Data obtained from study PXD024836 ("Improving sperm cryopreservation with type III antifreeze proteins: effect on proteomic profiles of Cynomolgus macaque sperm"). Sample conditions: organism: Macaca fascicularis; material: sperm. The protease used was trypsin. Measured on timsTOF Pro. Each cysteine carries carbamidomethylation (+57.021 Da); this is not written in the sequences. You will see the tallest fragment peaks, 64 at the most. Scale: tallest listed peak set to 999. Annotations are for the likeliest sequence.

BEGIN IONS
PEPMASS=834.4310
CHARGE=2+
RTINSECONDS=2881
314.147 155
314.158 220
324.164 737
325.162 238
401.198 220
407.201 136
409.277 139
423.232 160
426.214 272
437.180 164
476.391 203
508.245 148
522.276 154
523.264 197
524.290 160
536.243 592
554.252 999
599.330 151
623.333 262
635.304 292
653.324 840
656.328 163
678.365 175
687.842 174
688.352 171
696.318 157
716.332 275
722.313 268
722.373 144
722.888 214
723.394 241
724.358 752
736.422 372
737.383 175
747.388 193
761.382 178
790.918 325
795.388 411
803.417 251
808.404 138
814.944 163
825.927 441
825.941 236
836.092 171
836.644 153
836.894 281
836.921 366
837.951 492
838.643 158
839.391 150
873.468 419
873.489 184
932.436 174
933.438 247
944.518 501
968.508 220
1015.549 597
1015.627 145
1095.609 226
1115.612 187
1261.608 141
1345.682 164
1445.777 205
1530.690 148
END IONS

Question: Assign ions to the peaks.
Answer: y5 623.33; y6 +L 736.42; y7 +H 873.49; y8 +A 944.52; y9 +A 1015.55; y14++ 790.92; b3 +SHV 324.16; b5 +TE 554.25; b6 +V 653.32; b7 +A 724.36; b8 +A 795.39; b9 +H 932.44; b10++ +L 523.26; b12 +TD 1261.61; b13++ +L 687.84; b14++ +F 761.38; b4-H2O 407.20; b5-H2O 536.24; b6-H2O 635.30; prec-NH3++ 825.93; internal-TEVA 401.20; internal-AHLT 423.23

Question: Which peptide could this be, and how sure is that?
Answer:
1. SHVTEVAAHLTDLFK: very strong, 99%

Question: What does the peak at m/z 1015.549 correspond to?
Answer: For m/z 1015.549, the assignment is y9: the last 9 residues (AAHLTDLFK), charge 1+.

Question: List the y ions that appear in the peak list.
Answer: y5, y6, y7, y8, y9 and y14.

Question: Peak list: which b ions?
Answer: b3, b5, b6, b7, b8, b9, b10, b12, b13 and b14.